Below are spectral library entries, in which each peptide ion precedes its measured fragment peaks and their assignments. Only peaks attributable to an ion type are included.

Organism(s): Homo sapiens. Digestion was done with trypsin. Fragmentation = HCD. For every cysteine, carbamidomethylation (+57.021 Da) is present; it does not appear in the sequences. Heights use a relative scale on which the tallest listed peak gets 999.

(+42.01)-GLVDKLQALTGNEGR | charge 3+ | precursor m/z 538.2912
158.092 26 y1-NH3+
175.118 34 y1+
185.128 69 a2+
213.123 261 b2+
232.139 276 y2+
244.128 70 int DK
284.196 81 a3+
312.191 137 b3+
357.211 31 int DKL
361.181 60 y3+
364.686 27 y7-H2O++
456.279 81 int LVDK
458.198 62 y4-NH3+
475.227 126 y4+
485.268 68 int DKLQ
515.218 67 y5-NH3+
532.245 616 y5+
615.285 31 y6-H2O+
616.270 64 y6-NH3+
633.293 999 y6+
642.339 73 y12-H2O++
650.385 74 b6-H2O+
651.347 30 y12++
668.397 88 b6+
691.870 83 y13-H2O++
728.364 69 y7-H2O+
746.375 148 y7+
768.458 34 a7+
796.456 81 b7+
799.404 95 y8-H2O+
817.414 159 y8+
867.495 73 b8+
927.462 30 y9-H2O+
928.452 60 y9-NH3+
945.469 136 y9+
1058.553 65 y10+
Confidence in the match: confident, 99%